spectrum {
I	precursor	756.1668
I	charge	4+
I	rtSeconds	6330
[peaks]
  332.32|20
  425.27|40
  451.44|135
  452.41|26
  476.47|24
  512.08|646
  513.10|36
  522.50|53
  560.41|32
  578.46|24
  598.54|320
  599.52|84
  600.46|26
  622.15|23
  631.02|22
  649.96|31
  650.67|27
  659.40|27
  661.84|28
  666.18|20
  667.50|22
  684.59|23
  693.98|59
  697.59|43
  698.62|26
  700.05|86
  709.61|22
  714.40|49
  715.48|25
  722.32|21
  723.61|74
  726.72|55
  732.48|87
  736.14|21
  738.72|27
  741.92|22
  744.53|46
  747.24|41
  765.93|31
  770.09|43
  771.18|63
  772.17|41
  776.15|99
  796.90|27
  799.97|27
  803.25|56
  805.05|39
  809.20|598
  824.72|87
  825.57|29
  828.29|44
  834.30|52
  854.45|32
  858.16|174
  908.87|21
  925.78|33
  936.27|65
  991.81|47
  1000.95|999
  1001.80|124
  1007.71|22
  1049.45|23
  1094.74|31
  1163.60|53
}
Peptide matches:
#1 [TMTpro]-EK[TMTpro]FEGVELNTDEPPMVFK[TMTpro] (prob. 99%)
Modified residues: a TMTpro tag on the N-terminus, a TMTpro tag on K2 and a TMTpro tag on K18
Monoisotopic mass: 3020.6350 Da
Mass error: +1.0 ppm
Bonds covered: 7 of 17
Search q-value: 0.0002
Protein match: Ubiquitin carboxyl-terminal hydrolase 14 (USP14, P54578)
Neutral mass: 3020.638 Da
Interpreted peaks: 451.44: y1, 598.54: y2, 697.59: y3, 925.78: y5, 512.08: y6 2+, 684.59: y9 2+, 936.27: b11 2+, 1000.95: b12 2+, 732.48: y10-H2O 2+, 452.41: y1 isotope, 599.52: y2 isotope, 698.62: y3 isotope

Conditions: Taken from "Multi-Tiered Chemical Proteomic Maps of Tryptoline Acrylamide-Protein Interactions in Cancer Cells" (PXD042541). The material is from Homo sapiens. Sample details: strain: Ramos; material: cells. The proteins were cleaved with trypsin. Acquired with CID fragmentation. Expect fragment mass errors of up to 0.5 m/z.